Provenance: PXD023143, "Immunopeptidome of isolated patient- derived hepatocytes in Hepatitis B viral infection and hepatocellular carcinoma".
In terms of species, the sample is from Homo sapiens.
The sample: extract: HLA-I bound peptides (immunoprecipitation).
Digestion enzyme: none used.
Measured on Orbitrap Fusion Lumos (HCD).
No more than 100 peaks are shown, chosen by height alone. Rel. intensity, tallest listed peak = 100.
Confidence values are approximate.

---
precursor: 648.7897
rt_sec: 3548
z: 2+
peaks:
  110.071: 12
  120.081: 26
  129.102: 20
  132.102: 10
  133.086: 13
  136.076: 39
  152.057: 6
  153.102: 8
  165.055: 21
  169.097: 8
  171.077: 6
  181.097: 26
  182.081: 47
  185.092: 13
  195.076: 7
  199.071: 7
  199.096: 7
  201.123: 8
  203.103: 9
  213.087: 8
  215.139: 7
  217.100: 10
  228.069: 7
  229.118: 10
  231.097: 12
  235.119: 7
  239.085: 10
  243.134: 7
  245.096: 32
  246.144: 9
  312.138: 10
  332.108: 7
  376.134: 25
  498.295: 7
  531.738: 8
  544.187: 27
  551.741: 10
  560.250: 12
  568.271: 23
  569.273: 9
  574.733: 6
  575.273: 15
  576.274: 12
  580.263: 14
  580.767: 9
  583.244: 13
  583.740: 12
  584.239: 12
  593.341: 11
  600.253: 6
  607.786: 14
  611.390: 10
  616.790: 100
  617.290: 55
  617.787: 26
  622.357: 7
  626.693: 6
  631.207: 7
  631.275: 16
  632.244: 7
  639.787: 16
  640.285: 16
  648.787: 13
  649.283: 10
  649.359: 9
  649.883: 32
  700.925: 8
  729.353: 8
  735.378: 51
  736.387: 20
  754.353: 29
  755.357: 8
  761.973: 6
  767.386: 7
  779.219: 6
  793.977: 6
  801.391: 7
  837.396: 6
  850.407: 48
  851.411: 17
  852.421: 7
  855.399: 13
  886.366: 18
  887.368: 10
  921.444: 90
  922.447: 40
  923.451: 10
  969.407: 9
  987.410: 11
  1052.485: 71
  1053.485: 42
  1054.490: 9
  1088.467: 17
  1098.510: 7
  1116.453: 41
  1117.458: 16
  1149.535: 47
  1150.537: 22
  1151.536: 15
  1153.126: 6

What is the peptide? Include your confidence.
M[Oxidation]PMADGREFNL
Estimated probability: 0.99

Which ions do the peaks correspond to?
120.08 is imm(F) | 132.10 is y1 | 181.10 is b2-CH4SO | 217.10 is a2 | 229.12 is y2-NH3 | 245.10 is b2 | 246.14 is y2 | 312.14 is b3-CH4SO | 376.13 is b3 | 544.19 is b5-H2O | 574.73 is b10-NH3 2+ | 575.27 is y10 2+ | 583.24 is b10 2+ | 583.74 is b10 2+ iso1 | 584.24 is b10 2+ iso2 | 616.79 is precursor-CH4SO 2+ | 617.29 is precursor-CH4SO 2+ iso1 | 617.79 is precursor-CH4SO 2+ iso2 | 639.79 is precursor-H2O 2+ | 640.29 is precursor-H2O 2+ iso1 | 648.79 is precursor 2+ | 735.38 is y6 | 736.39 is y6 iso1 | 850.41 is y7 | 851.41 is y7 iso1 | 852.42 is y7 iso2 | 886.37 is b8-H2O | 887.37 is b8-H2O iso1 | 921.44 is y8 | 922.45 is y8 iso1 | 923.45 is y8 iso2 | 1052.49 is y9 | 1053.49 is y9 iso1 | 1054.49 is y9 iso2 | 1149.54 is y10 | 1150.54 is y10 iso1 | 1151.54 is y10 iso2

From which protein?
Prostacyclin synthase (PTGIS, Q16647), residues 367 to 377.

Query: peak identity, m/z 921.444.
You are looking at y8 at m/z 921.444, which corresponds to the last 8 residues (ADGREFNL), charge 1+.

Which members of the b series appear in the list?
b2, b3 and b10.